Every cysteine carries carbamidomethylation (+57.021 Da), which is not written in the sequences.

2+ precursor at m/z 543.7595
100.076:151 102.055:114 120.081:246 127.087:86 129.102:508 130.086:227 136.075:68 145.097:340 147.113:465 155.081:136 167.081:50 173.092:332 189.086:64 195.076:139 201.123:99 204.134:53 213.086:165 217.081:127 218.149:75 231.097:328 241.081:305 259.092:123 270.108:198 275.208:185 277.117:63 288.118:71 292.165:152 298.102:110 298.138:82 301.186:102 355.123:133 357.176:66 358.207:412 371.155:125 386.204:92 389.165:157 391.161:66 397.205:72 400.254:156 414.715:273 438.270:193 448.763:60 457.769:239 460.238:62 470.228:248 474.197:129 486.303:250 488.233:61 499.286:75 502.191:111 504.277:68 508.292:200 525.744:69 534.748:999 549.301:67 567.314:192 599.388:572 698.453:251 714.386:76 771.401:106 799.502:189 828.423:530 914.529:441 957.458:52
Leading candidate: EEGGFEYKK
Confidence: high, 99%
PTMs: none
Monoisotopic mass: 1085.5029 Da
Share of listed intensity explained: 51%
Protein match: Coatomer subunit gamma (AXG93_2839s1150, A0A176VDS9)
Residues: 414-422
Peak labels:
p-H2O^2 534.748
y7 828.423
y1-H2O 129.102
y1 147.113
a2 231.097
b2-H2O 241.081
y7^2 414.715
y8-H2O^2 470.228
imm F 120.081
y1-NH3 130.086
y3 438.270
y4 567.314
y2 275.208
int. YK 292.165
b4-H2O 355.123
b2 259.092
a1 102.055
b5-H2O 502.191
b3-H2O 298.102
y6 771.401
y6^2 386.204
y5 714.386
a3 288.118
imm Y 136.075
y4-H2O 549.301
int. EGGF 391.161
int. FE 277.117
y8 957.458
Further peaks fit a co-eluting peptide: ATDTVIKGPGK (2+), giving b2 173.092, y2 204.134, y3 301.186, y4 358.207, b4 389.165, y5 486.303, b5 488.233, y6 599.388, y7 698.453, y8 799.502, y9 914.529

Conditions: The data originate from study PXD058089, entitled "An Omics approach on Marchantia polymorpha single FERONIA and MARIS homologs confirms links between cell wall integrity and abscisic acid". Organism of origin: Marchantia polymorpha. For digestion, trypsin was used. Acquisition: HCD on Q Exactive Plus.